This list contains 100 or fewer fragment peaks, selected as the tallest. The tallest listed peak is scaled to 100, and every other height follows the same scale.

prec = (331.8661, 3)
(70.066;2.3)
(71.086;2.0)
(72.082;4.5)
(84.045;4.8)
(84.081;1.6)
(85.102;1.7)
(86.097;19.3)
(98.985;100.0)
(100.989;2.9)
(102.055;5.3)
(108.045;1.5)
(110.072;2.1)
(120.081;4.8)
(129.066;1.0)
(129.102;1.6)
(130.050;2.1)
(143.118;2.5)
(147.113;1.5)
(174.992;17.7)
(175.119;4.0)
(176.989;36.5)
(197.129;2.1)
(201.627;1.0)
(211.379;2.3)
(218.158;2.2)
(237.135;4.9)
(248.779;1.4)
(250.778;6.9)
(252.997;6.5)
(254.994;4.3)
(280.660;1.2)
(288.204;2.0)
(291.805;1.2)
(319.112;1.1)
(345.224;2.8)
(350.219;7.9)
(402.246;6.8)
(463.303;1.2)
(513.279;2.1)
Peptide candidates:
1. VHLLEGGLR	99%
PTMs: none | Molecular formula: C44H76N14O12 | Theoretical neutral mass: 992.5767 Da | Precursor error: -0.2 ppm | Backbone bonds with an ion: 7 of 8 | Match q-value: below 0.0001 | Source protein: Rhodanese-related sulfurtransferase (H16_B1862, Q0K030) | Location: 100-108 | Order taken from the database: V1-H2
Fragment annotation:
Imm-L/I	86.097
b3	350.219
y4	402.246
Imm-E	102.055
b2	237.135
Imm-E-H2O	84.045
Imm-V	72.082
y1	175.119
y3	345.224
Imm-H	110.072
y5-H2O	513.279
y2	288.204
b4	463.303
y4^2	201.627

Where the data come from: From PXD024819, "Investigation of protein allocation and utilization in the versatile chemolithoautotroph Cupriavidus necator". Source organism: Cupriavidus necator H16. Sample conditions: strain: H16 (DSM 428); genome: GCA_000009285.2; material: whole cells; setting: chemostat steady state; medium: minimal medium, ammonium limitation (fructose carbon source); dilution rate: 0.20 per hour. The enzyme used for digestion was trypsin. Run on Q Exactive HF, fragmented with HCD.